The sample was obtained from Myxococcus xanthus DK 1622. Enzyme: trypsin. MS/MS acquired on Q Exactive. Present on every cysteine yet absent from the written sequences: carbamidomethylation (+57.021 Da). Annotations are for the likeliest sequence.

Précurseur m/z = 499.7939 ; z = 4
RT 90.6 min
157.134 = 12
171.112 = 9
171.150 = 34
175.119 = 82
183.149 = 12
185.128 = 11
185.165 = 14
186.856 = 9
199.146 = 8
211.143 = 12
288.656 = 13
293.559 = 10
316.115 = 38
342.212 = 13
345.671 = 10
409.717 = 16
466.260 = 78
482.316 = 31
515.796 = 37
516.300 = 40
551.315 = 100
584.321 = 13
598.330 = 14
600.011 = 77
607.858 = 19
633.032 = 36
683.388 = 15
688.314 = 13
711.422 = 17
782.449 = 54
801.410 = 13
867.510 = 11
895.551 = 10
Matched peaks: 157.134 = LA-28 internal, 171.112 = AV internal, 171.150 = a2, 175.119 = y1, 185.128 = LA internal, 199.146 = b2, 288.656 = y4^2+, 409.717 = y6^2+, 466.260 = y7^2+, 515.796 = y8^2+, 516.300 = y8^2+ M+1, 551.315 = y9^2+, 598.330 = b6, 600.011 = y16^3+, 607.858 = y10^2+, 633.032 = y17^3+, 688.314 = y5-17, 711.422 = b7, 782.449 = b8, 801.410 = y6-17
Shortlist: {"VVGRGELALAVIIENMRR": 0.99}
PTMs: none | Molecular formula: C86H154N28O24S | Calculated monoisotopic mass: 1995.1411 Da | Explained intensity: 78% | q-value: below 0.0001 | Protein: Large ribosomal subunit assembly factor BipA (typA, Q1D6Z7) | Species: Myxococcus xanthus | Observed mass: 1995.146 Da | Residues whose order the peaks leave open: G3-E6, I13-E14, N15-R17